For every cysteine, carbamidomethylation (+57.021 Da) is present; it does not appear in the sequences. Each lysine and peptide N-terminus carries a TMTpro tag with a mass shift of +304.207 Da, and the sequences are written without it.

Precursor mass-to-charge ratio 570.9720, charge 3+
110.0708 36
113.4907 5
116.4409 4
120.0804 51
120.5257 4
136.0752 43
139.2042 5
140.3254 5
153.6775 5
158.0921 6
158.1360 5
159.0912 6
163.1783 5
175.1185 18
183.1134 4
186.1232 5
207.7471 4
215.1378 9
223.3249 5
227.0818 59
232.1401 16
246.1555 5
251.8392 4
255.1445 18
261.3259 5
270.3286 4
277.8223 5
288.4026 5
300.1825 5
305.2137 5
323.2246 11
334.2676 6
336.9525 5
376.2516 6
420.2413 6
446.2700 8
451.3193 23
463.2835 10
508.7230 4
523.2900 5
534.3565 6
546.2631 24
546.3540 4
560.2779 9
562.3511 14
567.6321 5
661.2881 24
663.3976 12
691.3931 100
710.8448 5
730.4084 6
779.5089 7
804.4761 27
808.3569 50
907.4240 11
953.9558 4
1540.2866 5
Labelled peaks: y1 = 175.1185, y2 = 232.1401, y5 = 546.2631, y6 = 661.2881, y7 = 808.3569, y8 = 907.4240, b1 = 376.2516, b2 = 463.2835, b3 = 562.3511, b4 = 691.3931, b5 = 804.4761, y1-NH3 = 158.0921, a3 = 534.3565, a4 = 663.3976, Imm-F = 120.0804, cleaved tag = 305.2137
Peptide matches:
* ASVELVFDNAEGR (near certain, 99%)
Precursor mass error: +1.9 ppm | Explained intensity: 50% | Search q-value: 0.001 | Precursor neutral mass: 1709.894 Da

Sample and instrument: The proteins had been digested by trypsin. Instrument = Orbitrap Exploris 480. The software merged each recognised isotope cluster into one peak at charge 1.